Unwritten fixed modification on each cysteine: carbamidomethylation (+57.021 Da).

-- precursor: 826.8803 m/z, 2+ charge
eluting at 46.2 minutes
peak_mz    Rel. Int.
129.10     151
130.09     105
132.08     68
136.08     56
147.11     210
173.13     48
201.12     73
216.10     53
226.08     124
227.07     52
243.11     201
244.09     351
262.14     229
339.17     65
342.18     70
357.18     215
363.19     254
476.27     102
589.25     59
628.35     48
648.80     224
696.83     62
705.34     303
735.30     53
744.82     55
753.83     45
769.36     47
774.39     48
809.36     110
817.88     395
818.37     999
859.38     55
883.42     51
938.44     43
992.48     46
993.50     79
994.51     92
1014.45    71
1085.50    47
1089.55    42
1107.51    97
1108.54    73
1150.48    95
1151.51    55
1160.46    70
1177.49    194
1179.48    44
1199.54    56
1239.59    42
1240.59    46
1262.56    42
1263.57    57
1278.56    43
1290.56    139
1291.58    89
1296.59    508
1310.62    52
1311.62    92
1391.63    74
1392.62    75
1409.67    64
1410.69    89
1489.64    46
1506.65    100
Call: QDLPNAMNAAEITDK + a sodium ion in place of a proton (+21.982 Da) (site open)
Est. probability: 90%
Assigned peaks: 129.10 = y1-H2O | 130.09 = y1-NH3 | 147.11 = y1 | 216.10 = a2 | 226.08 = b2-H2O | 227.07 = b2-NH3 | 244.09 = b2 | 262.14 = y2 | 339.17 = b3-H2O | 357.18 = b3 | 363.19 = y3 | 476.27 = y4 | 648.80 = y12++ | 696.83 = y13-NH3++ | 705.34 = y13++ | 817.88 = prec-H2O++ | 818.37 = prec-NH3++ | 883.42 = y8 | 1014.45 = y9 | 1085.50 = y10 | 1160.46 = b11-NH3 | 1177.49 = b11 | 1199.54 = y11 | 1296.59 = y12 | 1391.63 = b13 | 1392.62 = b13 13C | 1409.67 = y13 | 1410.69 = y13 13C | 1506.65 = b14

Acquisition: The sample analysed here came from Mus musculus. Recorded for this sample: material: primary myoblasts; genotype: floxed control (Tnf flox); time: 2 days differentiation; extract: cytoplasmic protein fraction. Peptides were produced with trypsin as the protease. These are HCD spectra acquired on Orbitrap Exploris 480.